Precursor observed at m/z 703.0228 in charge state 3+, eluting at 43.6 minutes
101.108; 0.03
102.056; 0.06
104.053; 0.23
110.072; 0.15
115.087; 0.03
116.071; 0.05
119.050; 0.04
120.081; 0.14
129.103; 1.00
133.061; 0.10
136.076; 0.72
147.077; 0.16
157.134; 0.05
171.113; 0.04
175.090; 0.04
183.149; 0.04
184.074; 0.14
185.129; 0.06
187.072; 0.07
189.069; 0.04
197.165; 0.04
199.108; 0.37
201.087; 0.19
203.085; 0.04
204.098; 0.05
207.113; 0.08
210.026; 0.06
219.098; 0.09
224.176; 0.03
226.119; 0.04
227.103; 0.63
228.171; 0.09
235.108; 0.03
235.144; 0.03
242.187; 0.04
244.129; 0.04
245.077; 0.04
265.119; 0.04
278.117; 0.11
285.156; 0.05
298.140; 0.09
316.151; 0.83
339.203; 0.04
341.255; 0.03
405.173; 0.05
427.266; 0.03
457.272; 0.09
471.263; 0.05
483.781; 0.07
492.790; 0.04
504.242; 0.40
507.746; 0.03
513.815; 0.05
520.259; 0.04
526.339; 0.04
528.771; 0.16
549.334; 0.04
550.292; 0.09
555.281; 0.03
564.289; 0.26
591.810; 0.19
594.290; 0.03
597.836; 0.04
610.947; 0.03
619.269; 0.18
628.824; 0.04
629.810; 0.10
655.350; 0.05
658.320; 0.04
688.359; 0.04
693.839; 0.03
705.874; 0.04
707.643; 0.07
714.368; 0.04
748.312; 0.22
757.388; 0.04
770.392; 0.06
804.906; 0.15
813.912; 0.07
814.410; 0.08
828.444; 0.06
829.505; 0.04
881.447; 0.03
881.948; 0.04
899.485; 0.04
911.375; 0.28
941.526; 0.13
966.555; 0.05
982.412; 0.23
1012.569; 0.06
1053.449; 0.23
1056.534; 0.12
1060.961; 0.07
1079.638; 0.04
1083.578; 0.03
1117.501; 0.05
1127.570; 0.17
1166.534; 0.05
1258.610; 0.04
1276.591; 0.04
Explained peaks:
405.173,y3 +RDD
504.242,y4 +V
619.269,y5 +D
748.312,y6 +E
911.375,y7 +Y
982.412,y8 +A
1053.449,y9 +A
1166.534,y10 +L
228.171,b2 +VK
341.255,b3 +I
828.444,b7
941.526,b8 +I
101.108,K immonium
102.056,E immonium
136.076,Y immonium
Match: VKIDKDEILAAYEDVRDD
Posterior probability: 98%
Modified residues: none
Theoretical neutral mass: 2106.0481 Da
Matched intensity: 25%
Cleavages seen: 11 of 17
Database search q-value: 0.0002
Precursor neutral mass: 2106.047 Da
Order not fixed by the main ion series: V1-K2, D4-E7, R16-D18

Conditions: Sample source (organism): Macrostomum lignano. Conditions of this sample: strain: DV1; material: tail tissue; extract: deglycosylated. Cleavage enzyme: Lys-N. Mass spectrometer: Q Exactive. Fragmentation method: HCD.